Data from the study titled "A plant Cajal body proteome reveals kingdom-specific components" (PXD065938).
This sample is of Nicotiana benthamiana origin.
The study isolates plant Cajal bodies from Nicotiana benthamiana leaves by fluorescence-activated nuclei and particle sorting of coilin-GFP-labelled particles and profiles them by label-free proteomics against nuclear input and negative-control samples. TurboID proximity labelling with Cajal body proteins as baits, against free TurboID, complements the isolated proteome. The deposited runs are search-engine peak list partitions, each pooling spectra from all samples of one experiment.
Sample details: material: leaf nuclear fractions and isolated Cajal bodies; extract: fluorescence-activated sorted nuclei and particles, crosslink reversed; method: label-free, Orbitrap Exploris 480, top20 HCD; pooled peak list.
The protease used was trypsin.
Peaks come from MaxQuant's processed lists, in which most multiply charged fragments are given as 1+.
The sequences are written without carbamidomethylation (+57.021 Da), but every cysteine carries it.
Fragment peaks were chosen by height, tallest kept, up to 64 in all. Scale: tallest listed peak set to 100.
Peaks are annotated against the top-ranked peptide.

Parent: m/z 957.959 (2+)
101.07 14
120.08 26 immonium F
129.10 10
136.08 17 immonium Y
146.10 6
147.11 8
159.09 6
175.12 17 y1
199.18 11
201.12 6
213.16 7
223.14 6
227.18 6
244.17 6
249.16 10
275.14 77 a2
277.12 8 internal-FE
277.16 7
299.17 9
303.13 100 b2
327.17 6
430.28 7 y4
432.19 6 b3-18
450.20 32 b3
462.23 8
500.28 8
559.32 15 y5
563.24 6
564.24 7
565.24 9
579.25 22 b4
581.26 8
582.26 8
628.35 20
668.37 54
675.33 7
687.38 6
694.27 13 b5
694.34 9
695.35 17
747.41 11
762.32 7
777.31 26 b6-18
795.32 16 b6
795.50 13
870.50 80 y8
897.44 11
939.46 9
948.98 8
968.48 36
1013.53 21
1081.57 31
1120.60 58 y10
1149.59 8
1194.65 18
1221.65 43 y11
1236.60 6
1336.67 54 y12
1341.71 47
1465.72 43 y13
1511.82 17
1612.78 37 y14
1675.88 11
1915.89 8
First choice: [Delta:H(2)C(2)]-EFFEDTYSPTIEAALR, probability 90%
Modifications: an acetaldehyde adduct on the N-terminus; Matched intensity: 56%; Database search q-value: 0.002; Precursor neutral mass: 1913.903 Da; Order taken from the database: E1-F2, Y7-S8, P9-I11, A13-L15